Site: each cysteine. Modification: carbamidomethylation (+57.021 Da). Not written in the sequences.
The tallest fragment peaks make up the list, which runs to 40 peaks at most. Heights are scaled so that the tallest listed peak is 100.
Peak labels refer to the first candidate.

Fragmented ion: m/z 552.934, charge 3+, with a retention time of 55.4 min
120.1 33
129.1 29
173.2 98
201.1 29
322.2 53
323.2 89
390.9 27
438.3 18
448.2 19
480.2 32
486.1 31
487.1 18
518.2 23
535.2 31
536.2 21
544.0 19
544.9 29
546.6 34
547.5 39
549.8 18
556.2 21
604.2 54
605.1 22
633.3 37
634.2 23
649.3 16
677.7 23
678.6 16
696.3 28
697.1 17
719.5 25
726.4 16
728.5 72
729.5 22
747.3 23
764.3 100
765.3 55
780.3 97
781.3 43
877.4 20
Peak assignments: 120.1: imm(F); 129.1: y1-H2O; 390.9: y6++; 438.3: y7-H2O++; 448.2: b4; 518.2: y4; 535.2: b5; 633.3: y5; 649.3: b6; 764.3: b7; 765.3: b7 isotope; 780.3: y6; 781.3: y6 isotope; 877.4: b8
Possible sequences: {"KGDFSNDIFDNKEK": 0.99}
Modified residues: none
Share of listed intensity explained: 39%
Bond coverage: 7 of 13
Protein's organism: Mus musculus
Order not shown by the fragments: K1-F4, N11-K14

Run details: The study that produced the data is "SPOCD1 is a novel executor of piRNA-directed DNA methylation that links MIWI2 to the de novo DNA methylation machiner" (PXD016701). organism=Mus musculus. Sample details: material: foetal testis; time: embryonic day 16.5; genotype: wild type; treatment: benzonase; extract: anti-HA immunoprecipitation. The digesting enzyme was trypsin. Instrument: Orbitrap Fusion Lumos; fragmentation: HCD. Low-resolution MS/MS; allow 0.5 m/z on fragment masses.